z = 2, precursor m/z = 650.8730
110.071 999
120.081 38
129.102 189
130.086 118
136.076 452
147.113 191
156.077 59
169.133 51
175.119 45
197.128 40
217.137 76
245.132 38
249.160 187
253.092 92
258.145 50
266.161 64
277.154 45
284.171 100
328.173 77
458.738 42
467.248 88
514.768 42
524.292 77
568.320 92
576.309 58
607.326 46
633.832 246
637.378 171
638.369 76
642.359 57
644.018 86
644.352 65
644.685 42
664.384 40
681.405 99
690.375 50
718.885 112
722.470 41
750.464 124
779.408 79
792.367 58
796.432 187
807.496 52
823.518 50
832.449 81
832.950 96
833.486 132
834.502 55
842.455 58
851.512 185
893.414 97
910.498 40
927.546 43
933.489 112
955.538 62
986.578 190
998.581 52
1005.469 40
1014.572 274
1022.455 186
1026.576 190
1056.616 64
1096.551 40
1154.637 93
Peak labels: {"147.113": "y1 +K", "1056.616": "y9", "245.132": "b2 +IM", "842.455": "b7", "955.538": "b8 +L", "1026.576": "b9 +A", "1154.637": "b10 +Q", "129.102": "y1-H2O", "130.086": "y1-NH3", "258.145": "y2-NH3", "217.137": "a2", "927.546": "a8", "998.581": "a9", "642.359": "p-NH3++"}
Best match: IMVDRINLAQK (prob. 90%)
PTMs: none | Molecular formula: C56H101N17O16S | Theoretical neutral mass: 1299.7333 Da | Precursor mass error: -1.4 ppm | Matched intensity: 18% | Bond coverage: 5 of 10 | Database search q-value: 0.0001 | Order taken from the database: I1-M2, V3-N7

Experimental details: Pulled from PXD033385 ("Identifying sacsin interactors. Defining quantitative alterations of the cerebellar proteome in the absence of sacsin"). The study's record names Homo sapiens and Mus musculus. The protease here was trypsin. Ions fragmented via HCD.